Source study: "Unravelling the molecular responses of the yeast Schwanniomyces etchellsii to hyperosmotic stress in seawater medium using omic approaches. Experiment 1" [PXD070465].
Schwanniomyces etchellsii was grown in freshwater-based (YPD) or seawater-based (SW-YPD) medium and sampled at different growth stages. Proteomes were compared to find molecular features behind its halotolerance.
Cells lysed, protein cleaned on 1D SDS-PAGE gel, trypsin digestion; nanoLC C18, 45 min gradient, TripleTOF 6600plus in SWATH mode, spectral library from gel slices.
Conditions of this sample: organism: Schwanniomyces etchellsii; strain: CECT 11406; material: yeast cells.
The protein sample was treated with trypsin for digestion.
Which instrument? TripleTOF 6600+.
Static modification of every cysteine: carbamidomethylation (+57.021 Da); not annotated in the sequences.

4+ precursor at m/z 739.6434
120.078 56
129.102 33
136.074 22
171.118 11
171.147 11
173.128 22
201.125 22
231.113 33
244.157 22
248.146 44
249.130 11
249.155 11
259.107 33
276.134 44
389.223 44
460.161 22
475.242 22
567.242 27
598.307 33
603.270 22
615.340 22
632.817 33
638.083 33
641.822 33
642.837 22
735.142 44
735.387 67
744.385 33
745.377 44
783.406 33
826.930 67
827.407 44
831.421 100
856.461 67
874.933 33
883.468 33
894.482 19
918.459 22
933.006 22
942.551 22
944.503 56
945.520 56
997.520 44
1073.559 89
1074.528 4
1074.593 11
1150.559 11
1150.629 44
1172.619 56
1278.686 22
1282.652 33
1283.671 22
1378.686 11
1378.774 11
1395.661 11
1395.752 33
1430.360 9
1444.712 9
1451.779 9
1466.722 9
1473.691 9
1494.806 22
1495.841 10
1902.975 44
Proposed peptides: {"QFLPESRPIWTLDSIVEISEDQKPK": "90%"}
Formula: C134H211N33O42
Neutral mass: 2954.544 Da
Fragment matches:
mz,ion
129.102,y1-H2O
173.128,internal-SI-CO
201.125,internal-SI
259.107,b2-NH3
276.134,b2
389.223,b3
615.340,y5
735.142,parent-H2O++++
735.387,parent-NH3++++
744.385,y6
783.406,b13-H2O++
826.930,b14-H2O++
827.407,b14-NH3++
831.421,y7
856.461,y22+++
883.468,b15-H2O++
933.006,b16-H2O++
944.503,y8
997.520,b17-H2O++
1073.559,y9
1172.619,y10
1451.779,b12-NH3